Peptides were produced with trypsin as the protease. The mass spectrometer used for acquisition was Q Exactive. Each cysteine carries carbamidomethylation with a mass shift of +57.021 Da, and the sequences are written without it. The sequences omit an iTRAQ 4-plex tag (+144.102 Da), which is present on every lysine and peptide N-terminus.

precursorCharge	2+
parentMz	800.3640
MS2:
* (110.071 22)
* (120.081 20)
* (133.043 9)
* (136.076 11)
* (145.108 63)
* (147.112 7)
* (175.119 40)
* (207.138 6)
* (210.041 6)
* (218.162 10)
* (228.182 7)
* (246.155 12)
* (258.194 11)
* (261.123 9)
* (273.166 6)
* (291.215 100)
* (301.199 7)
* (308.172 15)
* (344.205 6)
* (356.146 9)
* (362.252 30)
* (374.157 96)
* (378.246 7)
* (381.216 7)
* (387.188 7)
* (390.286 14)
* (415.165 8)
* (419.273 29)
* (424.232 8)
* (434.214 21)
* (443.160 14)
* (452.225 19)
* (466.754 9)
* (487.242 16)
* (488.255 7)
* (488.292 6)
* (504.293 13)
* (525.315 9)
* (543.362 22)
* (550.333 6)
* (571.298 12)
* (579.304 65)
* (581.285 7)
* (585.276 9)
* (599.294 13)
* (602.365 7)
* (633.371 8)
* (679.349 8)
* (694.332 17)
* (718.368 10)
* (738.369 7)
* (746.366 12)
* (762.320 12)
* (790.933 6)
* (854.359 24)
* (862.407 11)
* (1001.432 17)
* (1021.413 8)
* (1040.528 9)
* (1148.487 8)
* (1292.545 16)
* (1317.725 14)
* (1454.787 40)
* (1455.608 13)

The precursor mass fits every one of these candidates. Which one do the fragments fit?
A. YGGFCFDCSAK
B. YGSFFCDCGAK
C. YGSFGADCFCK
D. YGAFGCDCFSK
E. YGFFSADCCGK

B, peptide YGSFFCDCGAK.

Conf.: high, 99%
Interpreted peaks:
291.215  y1
579.304  y4
145.108  tag ion
362.252  y2
419.273  y3
854.359  y6
434.214  b3-18
120.081  imm(F)
452.225  b3
694.332  y5
1001.432  y7
1292.545  y10
308.172  b1
599.294  b4
571.298  a4
746.366  b5
136.076  imm(Y)
718.368  a5
133.043  imm(C(cam))
1021.413  b7
1148.487  y8
424.232  a3
581.285  b4-18